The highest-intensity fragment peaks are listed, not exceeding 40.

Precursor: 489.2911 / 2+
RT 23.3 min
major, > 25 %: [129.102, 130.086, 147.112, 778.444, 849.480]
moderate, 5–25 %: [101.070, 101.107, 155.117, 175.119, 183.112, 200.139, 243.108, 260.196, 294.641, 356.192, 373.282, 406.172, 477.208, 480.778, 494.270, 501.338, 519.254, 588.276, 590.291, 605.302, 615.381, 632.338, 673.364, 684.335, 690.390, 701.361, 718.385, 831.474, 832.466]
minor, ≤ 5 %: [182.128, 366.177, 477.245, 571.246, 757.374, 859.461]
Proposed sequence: KAYNQLIK - 99%
Formula: C45H76N12O12
Precursor mass error: -3.0 ppm
Share of listed intensity explained: 87%
Cleavages seen: 7 of 7
Stretches of unproven order: none
Assigned peaks: 147.112 = y1, 260.196 = y2, 373.282 = y3, 501.338 = y4, 615.381 = y5, 778.444 = y6, 849.480 = y7, 200.139 = b2, 477.245 = b4, 605.302 = b5, 718.385 = b6, 831.474 = b7, 129.102 = y1-H2O, 130.086 = y1-NH3, 182.128 = b2-H2O, 183.112 = b2-NH3, 588.276 = b5-NH3, 294.641 = b5-NH3++, 701.361 = b6-NH3, 101.107 = a1, 690.390 = a6, 480.778 = prec-NH3++, 243.108 = internal-NQ, 356.192 = internal-NQL, 406.172 = internal-YNQ, 477.208 = internal-AYNQ, 519.254 = internal-YNQL, 101.070 = Imm-Q

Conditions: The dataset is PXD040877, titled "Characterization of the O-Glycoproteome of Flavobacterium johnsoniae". The origin of the sample is Flavobacterium johnsoniae UW101. Sample conditions: strain: UW101; extract: SDS-PAGE gel bands, trypsin digest. For digestion, trypsin was used. The experiment used Orbitrap Fusion Lumos as its mass spectrometer.